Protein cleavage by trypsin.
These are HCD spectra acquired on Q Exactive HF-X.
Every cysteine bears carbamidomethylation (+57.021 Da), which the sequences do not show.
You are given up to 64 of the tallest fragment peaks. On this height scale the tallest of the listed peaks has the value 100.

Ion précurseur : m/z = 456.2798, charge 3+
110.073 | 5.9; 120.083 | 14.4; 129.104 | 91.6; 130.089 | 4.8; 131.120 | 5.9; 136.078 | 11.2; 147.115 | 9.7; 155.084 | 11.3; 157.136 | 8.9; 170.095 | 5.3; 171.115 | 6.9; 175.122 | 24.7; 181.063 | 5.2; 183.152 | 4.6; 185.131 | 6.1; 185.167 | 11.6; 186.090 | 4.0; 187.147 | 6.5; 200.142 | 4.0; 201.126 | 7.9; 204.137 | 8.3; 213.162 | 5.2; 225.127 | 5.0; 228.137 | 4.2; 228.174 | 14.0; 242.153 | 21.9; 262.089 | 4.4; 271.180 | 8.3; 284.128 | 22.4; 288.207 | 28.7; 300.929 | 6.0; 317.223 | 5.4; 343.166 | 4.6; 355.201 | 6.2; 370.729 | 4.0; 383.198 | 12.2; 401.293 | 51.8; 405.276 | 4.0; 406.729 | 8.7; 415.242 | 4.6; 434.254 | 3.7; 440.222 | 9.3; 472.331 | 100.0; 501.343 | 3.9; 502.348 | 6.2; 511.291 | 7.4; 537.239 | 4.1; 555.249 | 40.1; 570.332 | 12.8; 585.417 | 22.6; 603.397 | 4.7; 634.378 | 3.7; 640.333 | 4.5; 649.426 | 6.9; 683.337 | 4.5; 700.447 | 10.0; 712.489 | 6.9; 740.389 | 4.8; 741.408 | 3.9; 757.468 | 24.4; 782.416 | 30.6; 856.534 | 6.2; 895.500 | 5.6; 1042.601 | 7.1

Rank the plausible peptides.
{"VKPGEVGDIAILR": "almost certain, 99%"}

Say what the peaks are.
155.084 = internal PG, 157.136 = internal IA-CO, 175.122 = y1, 185.131 = internal IA, 228.174 = b2, 271.180 = y2-NH3, 284.128 = internal PGE, 288.207 = y2, 343.166 = internal GEVG, 383.198 = b8-NH3^2+, 401.293 = y3, 440.222 = internal PGEVG, 472.331 = y4, 511.291 = b5, 555.249 = internal PGEVGD, 570.332 = y11^2+, 585.417 = y5, 634.378 = y12^2+, 700.447 = y6, 757.468 = y7, 782.416 = b8, 856.534 = y8, 895.500 = b9, 1042.601 = y10